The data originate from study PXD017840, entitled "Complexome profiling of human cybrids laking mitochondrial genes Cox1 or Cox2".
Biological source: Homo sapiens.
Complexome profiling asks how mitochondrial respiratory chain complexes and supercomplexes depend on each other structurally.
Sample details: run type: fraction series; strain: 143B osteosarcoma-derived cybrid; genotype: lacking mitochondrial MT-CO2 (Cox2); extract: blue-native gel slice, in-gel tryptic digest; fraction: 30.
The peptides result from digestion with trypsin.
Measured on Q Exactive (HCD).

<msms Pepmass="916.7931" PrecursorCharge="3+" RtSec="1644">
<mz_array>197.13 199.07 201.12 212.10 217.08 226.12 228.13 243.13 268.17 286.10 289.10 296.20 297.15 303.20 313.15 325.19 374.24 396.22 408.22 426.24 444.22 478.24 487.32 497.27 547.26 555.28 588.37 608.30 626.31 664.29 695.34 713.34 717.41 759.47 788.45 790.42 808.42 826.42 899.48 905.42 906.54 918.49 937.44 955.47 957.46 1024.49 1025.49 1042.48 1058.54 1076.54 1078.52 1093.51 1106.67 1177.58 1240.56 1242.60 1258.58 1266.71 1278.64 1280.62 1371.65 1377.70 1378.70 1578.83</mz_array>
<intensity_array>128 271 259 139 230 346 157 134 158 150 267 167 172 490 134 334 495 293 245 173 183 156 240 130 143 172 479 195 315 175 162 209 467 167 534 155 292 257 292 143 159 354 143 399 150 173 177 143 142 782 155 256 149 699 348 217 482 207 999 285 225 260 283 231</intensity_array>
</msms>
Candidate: APQVTESIESSELVTTC[+57.0215]QAETLAGVK
Probability: 0.98
PTMs: carbamidomethylation on C17; Formula: C115H194N30O45S; Precursor mass error: +1.4 ppm; Explained intensity: 73%; Bonds covered: 18 of 25; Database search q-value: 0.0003; Protein's organism: Homo sapiens; Stretches of unproven order: A1-Q3, S10-E12, C17-Q18, G24-K26
Identified fragments: 199.07 [int(ES-H2O)], 201.12 [int(VT)], 217.08 [int(ES)], 226.12 [int(PQ)], 228.13 [int(QV)], 243.13 [int(IE)], 289.10 [int(C[+57.0215]Q)], 297.15 [b3], 303.20 [y3], 325.19 [int(PQV)], 374.24 [y4], 396.22 [b4], 426.24 [int(PQVT)], 487.32 [y5], 497.27 [b5], 555.28 [int(PQVTE)], 588.37 [y6], 608.30 [b6-H2O], 626.31 [b6], 695.34 [b7-H2O], 713.34 [b7], 717.41 [y7], 788.45 [y8], 808.42 [b8-H2O], 826.42 [b8], 899.48 [y9-NH3], 937.44 [b9-H2O], 955.47 [b9], 1024.49 [b10-H2O], 1025.49 [b10-NH3], 1058.54 [y10-H2O], 1076.54 [y10], 1177.58 [y11], 1240.56 [b12-H2O], 1258.58 [b12], 1278.64 [y12], 1371.65 [b13], 1377.70 [y13], 1378.70 [y13 isotope]